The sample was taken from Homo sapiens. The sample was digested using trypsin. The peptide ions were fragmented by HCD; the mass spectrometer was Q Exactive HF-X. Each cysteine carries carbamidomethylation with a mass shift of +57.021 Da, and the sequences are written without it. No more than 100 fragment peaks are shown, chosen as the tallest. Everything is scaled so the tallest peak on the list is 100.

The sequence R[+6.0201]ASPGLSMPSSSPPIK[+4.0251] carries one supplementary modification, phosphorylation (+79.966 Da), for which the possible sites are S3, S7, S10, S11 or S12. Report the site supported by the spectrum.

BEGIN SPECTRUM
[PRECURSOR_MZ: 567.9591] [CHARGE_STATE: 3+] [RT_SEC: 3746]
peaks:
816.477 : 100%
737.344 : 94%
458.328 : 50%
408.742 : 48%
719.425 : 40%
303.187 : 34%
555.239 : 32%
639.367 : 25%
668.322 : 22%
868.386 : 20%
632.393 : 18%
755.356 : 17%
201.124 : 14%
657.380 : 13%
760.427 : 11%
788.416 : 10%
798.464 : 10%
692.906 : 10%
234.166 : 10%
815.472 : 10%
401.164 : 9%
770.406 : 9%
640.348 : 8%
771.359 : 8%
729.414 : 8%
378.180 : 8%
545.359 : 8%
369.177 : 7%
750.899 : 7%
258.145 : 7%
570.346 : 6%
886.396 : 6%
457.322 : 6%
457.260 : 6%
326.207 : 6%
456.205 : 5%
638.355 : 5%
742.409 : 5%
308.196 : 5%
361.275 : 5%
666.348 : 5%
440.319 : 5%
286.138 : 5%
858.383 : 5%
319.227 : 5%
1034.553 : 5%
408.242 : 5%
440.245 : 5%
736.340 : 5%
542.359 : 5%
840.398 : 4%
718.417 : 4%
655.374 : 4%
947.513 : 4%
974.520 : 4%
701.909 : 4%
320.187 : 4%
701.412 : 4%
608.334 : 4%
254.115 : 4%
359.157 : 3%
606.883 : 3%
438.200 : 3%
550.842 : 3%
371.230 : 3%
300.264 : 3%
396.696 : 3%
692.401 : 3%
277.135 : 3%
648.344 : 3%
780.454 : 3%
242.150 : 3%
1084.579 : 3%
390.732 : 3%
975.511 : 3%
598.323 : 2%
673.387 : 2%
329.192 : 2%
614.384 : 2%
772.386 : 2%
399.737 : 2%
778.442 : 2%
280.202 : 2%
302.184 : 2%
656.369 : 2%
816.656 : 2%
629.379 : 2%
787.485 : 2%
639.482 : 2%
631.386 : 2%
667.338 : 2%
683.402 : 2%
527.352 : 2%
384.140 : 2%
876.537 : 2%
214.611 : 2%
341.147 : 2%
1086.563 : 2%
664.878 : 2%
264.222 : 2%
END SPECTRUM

S3, not S7, is consistent with b3 at 401.164, b5 at 555.239 and b6 at 668.322. The ions y8++ at 408.742, y7 at 719.425 and y8 at 816.477 fit S3 and not S10. S3 fits y8++ at 408.742, y7 at 719.425 and y8 at 816.477; the alternative, S11, fails to. Result: site S3, R[+6.0201]AS[+79.9663]PGLSMPSSSPPIK[+4.0251].

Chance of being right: 0.99
Matched peaks:
- 264.222: y2
- 361.275: y3
- 458.328: y4
- 545.359: y5
- 632.393: y6
- 719.425: y7
- 816.477: y8
- 408.742: y8++
- 947.513: y9
- 1034.553: y10
- 234.166: b2
- 401.164: b3
- 555.239: b5
- 668.322: b6
- 755.356: b7
- 378.180: b7++
- 886.396: b8
- 440.319: y4-H2O
- 527.352: y5-H2O
- 614.384: y6-H2O
- 701.412: y7-H2O
- 798.464: y8-H2O
- 399.737: y8-H2O++
- 303.187: b3-H3PO4
- 384.140: b3-NH3
- 457.260: b5-H3PO4
- 570.346: b6-H3PO4
- 657.380: b7-H3PO4
- 737.344: b7-H2O
- 329.192: b7-H3PO4++
- 369.177: b7-H2O++
- 788.416: b8-H3PO4
- 868.386: b8-H2O
- 201.124: internal-LS
- 258.145: internal-GLS
- 308.196: internal-PPI
- 359.157: internal-PSSS